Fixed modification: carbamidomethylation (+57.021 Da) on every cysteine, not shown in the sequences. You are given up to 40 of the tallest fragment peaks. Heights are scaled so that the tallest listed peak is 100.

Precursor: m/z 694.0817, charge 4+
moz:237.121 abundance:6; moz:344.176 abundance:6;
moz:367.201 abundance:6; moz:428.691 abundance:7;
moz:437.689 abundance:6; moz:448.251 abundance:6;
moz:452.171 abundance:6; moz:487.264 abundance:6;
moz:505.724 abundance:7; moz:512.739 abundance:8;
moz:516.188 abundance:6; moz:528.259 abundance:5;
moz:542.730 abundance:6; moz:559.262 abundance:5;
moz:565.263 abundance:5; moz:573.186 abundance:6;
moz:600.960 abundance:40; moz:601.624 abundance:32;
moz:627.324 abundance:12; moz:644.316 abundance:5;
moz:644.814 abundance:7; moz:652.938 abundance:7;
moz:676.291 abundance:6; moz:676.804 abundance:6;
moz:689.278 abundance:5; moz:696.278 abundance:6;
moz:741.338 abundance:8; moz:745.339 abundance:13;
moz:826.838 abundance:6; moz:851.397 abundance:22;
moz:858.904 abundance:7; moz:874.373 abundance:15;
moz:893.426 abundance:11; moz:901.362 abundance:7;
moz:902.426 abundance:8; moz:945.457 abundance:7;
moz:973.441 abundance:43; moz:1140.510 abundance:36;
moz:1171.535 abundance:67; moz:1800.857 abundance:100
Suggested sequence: TKVDDGEEVPSVTEIFQSANWHER
P(correct): 0.90
Close rivals: none in contention
PTMs: none
Backbone bonds with an ion: 6 of 23
From protein: NADH-quinone oxidoreductase subunit C (nuoC, B2UPT7)
Position in protein: 93-116
Species: Akkermansia muciniphila
Neutral mass: 2772.298 Da
Fragment ions: 1800.86 y15 | 973.44 b9 | 600.96 y15^3 | 1140.51 b11-NH3 | 874.37 b8 | 745.34 b7 | 741.34 y5 | 428.69 b8-H2O^2 | 644.81 y10^2 iso1 | 505.72 y8-NH3^2 | 437.69 b8^2 | 559.26 b5 | 644.32 y10^2

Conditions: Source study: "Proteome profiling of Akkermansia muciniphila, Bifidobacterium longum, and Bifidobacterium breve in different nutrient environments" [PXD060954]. This one is from Akkermansia muciniphila ATCC BAA-835. Recorded for this sample: strain: ATCC BAA-835; treatment: monoculture; medium: BHI base medium; material: cell pellet; time: 24 h. Digestion: trypsin. These spectra were measured on timsTOF Pro.